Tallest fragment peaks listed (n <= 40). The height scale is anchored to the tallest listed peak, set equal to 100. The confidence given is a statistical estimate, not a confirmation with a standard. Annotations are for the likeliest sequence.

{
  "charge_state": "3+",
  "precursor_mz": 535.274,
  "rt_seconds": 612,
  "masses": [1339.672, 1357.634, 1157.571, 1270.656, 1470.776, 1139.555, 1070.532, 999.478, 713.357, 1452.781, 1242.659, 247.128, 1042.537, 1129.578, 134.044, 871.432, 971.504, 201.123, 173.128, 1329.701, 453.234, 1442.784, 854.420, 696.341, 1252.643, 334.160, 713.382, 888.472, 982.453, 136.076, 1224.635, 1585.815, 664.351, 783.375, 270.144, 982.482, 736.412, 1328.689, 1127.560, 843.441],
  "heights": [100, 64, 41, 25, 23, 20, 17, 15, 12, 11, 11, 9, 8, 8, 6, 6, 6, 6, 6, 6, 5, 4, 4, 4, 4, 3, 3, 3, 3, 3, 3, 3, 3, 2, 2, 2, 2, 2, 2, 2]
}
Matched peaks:
| m/z | ion |
|---|---|
| 134.044 | y1 +D |
| 247.128 | y2 +I |
| 334.160 | y3 +S |
| 713.357 | b6 |
| 871.432 | b8 +SA |
| 999.478 | b9 +Q |
| 1070.532 | b10 +A |
| 1157.571 | b11 +S |
| 1270.656 | b12 +I |
| 1470.776 | b14 +SI |
| 696.341 | b6-NH3 |
| 783.375 | b7-NH3 |
| 854.420 | b8-NH3 |
| 982.482 | b9-NH3 |
| 1139.555 | b11-H2O |
| 1252.643 | b12-H2O |
| 1339.672 | b13-H2O |
| 1452.781 | b14-H2O |
| 843.441 | a8 |
| 971.504 | a9 |
| 1042.537 | a10 |
| 1242.659 | a12 |
| 173.128 | internal SI-CO |
| 201.123 | internal SI |
Hits:
* VRGREDSAQASISID (confident, 99%)
Share of listed intensity explained: 75% | Bond coverage: 8 of 14 | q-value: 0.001 | Protein: Neuropilin and tolloid-like protein 2 (NETO2, Q8NC67) | Protein positions: 510-524 | Species: Homo sapiens | Measured neutral mass: 1602.800 Da | Residues the ladder does not order: V1-D6, S7-A8

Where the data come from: The sample was sourced from Homo sapiens. Recorded for this sample: run type: fraction series; strain: IHW09090; material: HLA-homozygous B lymphoblastoid cells; medium: RPMI with 15% fetal bovine serum and sodium pyruvate; extract: HLA-DQ-bound peptides (SPVL3 antibody affinity eluate); fraction: RP-HPLC fraction 17. Note that the peptides were measured with no protease digestion. Acquisition instrument: TripleTOF 5600.